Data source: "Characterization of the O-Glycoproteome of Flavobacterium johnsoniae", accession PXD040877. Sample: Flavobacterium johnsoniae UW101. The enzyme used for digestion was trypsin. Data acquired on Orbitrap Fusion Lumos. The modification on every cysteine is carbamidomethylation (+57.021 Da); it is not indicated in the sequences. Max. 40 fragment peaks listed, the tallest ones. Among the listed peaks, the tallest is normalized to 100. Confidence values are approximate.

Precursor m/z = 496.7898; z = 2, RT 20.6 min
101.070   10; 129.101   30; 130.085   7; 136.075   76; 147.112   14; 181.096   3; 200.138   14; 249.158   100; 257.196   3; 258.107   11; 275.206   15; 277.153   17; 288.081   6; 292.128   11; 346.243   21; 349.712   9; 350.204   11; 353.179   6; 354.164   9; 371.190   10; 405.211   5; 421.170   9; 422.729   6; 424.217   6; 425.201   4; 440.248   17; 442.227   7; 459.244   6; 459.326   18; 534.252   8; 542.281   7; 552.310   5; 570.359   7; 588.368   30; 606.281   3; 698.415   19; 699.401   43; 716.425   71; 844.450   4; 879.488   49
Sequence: LYQEIAKK (near certain, 99%)
PTMs: none
Molecular formula: C46H77N11O13
Calculated monoisotopic mass: 991.5702 Da
Error: -5.2 ppm
Cleavages seen: 7 of 7
Protein: Protein tas (Fjoh_0830, A5FLP8)
Order not shown by the fragments: none
Peak assignments: [(249.158, "a2"), (136.075, "Imm-Y"), (716.425, "y6"), (879.488, "y7"), (699.401, "y6-NH3"), (588.368, "y5"), (129.101, "y1-H2O"), (346.243, "y3"), (698.415, "y6-H2O"), (459.326, "y4"), (440.248, "y7^2+"), (277.153, "b2"), (275.206, "y2"), (200.138, "internal-AK"), (147.112, "y1"), (258.107, "internal-QE"), (292.128, "internal-YQ"), (350.204, "y6-NH3^2+"), (371.190, "internal-QEI"), (101.070, "Imm-Q"), (349.712, "y6-H2O^2+"), (421.170, "internal-YQE"), (534.252, "b4"), (442.227, "internal-QEIA"), (130.085, "y1-NH3"), (570.359, "y5-H2O"), (353.179, "internal-QEI-H2O"), (405.211, "b3"), (257.196, "y2-H2O")]